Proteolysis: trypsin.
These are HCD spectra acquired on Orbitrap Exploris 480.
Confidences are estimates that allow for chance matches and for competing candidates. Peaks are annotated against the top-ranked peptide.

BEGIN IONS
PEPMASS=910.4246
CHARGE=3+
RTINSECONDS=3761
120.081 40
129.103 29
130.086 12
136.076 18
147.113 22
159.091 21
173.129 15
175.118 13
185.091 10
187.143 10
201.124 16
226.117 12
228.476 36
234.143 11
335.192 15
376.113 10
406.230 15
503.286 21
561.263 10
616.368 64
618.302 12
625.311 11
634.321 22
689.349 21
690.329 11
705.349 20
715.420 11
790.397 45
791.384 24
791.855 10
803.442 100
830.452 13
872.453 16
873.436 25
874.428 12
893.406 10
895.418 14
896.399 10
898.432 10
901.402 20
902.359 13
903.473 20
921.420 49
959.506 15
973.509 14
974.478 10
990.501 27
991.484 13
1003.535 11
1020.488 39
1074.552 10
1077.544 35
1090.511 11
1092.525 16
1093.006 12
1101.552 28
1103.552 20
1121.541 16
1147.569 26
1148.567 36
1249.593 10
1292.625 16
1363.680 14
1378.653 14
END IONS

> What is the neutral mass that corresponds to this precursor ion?
The neutral mass is 2728.252 Da, from (m/z − 1.00728) × 3.

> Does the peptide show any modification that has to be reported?
No modification to report.

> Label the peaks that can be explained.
{"y1 +K": 147.113, "y4 +NLE": 503.286, "y5 +D": 618.302, "y6 +A": 689.349, "y7 +T": 790.397, "y8 +L": 903.473, "y9 +S": 990.501, "y10 +S": 1077.544, "y11 +A": 1148.567, "y13 +DD": 1378.653, "b5": 634.321, "b6 +A": 705.349, "b8 +SE": 921.420, "b9 +V": 1020.488, "b10 +T": 1121.541, "b10++": 561.263, "y1-H2O": 129.103, "y1-NH3": 130.086, "y17-NH3++": 896.399, "immonium Y": 136.076, "immonium W": 159.091}

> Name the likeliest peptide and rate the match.
1. GRYAWASEVTTEDDASSLTADNLEK, probability 99%
Another precursor seems to contribute: SLSRPTTETQFSNMGMEDVPLATSK (3+), giving b2 201.124, y2 234.143, y3 335.192, y4 406.230, y6 616.368, b8 872.453, y9 959.506, b10 1101.552, y11 1147.569